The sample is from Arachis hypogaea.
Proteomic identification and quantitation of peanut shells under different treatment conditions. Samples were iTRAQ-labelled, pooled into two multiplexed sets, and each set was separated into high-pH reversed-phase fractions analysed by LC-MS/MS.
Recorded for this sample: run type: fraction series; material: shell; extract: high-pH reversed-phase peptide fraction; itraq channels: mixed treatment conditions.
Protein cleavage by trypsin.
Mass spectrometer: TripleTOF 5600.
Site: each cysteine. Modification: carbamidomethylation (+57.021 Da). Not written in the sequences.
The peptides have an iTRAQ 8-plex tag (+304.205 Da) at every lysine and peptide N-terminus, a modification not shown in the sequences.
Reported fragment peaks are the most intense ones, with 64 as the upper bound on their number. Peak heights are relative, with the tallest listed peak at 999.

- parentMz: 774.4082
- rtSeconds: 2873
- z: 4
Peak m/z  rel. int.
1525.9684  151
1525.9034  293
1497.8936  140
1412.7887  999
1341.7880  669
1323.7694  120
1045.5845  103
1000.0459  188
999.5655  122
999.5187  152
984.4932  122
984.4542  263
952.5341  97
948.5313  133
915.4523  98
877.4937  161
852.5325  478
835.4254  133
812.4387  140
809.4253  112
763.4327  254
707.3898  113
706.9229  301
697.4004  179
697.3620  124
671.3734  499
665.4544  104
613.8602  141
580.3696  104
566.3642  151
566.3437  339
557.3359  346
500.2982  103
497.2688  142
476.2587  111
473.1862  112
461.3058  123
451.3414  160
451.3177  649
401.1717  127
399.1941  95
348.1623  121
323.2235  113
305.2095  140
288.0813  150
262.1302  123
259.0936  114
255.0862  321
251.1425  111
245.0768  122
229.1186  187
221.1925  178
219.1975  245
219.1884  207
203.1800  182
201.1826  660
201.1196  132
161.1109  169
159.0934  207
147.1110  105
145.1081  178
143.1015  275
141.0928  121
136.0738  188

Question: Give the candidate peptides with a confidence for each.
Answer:
1. KDFNIDALLDEDLGDDMDK: almost certain, 99%

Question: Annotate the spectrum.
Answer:
451.3177 → y1+
566.3437 → y2+
984.4542 → y6+
852.5325 → b2+
500.2982 → b3++
557.3359 → b4++
613.8602 → b5++
1341.7880 → b6+
671.3734 → b6++
1412.7887 → b7+
1525.9034 → b8+
763.4327 → b8++
877.4937 → b10++
999.5187 → b12++
1323.7694 → b6-H2O+
201.1196 → internal ID-CO
229.1186 → internal ID
245.0768 → internal DE
288.0813 → internal GDD
473.1862 → internal LDED
305.2095 → tag ion

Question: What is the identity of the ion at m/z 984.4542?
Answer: m/z 984.4542, ion y6+, the last 6 residues (GDDMDK), charge 1+.

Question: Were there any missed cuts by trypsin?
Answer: 1, on the C-terminal side of K1.

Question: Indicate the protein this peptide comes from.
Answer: CRAL-TRIO domain-containing protein (Ahy_A03g015855, A0A445E1M2), residues 188 to 206.